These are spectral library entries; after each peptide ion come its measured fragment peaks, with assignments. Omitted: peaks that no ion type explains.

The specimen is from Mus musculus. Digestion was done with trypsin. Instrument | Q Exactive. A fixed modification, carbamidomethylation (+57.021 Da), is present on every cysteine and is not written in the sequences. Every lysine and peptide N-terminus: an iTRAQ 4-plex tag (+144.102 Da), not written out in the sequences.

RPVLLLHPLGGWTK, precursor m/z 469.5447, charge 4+
110.071 100 imm. H
145.108 33 whole tag
159.092 30 imm. W
291.215 59 y1
318.185 14 y4++
362.253 21 b5++
392.262 39 y2
418.796 16 b6++
487.326 14 b7++
583.393 48 b9-H2O++
692.386 47 y5
723.500 39 b5
805.472 15 y6
808.590 26 a6
836.585 62 b6
Conf.: firm

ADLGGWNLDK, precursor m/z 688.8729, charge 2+
145.108 24 whole tag
159.092 6 imm. W
188.151 11 a1
216.146 14 b1
291.215 100 y1
301.130 4 int(WN)
331.173 84 b2
406.242 23 y2
416.263 9 a3
444.258 16 b3
501.280 12 b4
519.328 15 y3
558.301 20 b5
616.343 4 y4-NH3
633.370 17 y4
716.386 12 a6
744.381 5 b6
819.450 6 y5
858.423 11 b7
876.471 8 y6
933.493 21 y7
971.508 3 b8
1046.577 11 y8
1086.536 6 b9
1161.604 6 y9
Conf.: firm

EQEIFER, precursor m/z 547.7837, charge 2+
102.055 5 imm. E
112.087 6 imm. R-NH3
120.081 23 imm. F
145.108 22 whole tag
158.093 14 y1-NH3
175.119 100 y1
240.098 13 int(QE-H2O)
246.157 38 a1
249.123 7 int(FE-CO)
258.109 13 int(QE)
274.152 33 b1
277.118 14 int(FE)
287.135 14 y2-NH3
304.162 8 y2
371.192 7 int(QEI)
402.210 21 b2
434.203 21 y3-NH3
451.230 18 y3
503.259 15 a3
531.254 90 b3
538.778 12 p-H2O++
539.272 11 p-NH3++
564.314 41 y4
616.344 8 a4
644.338 51 b4
675.346 6 y5-H2O
693.358 26 y5
791.407 13 b5
803.405 11 y6-H2O
804.391 21 y6-NH3
821.416 79 y6
920.450 6 b6
Conf.: firm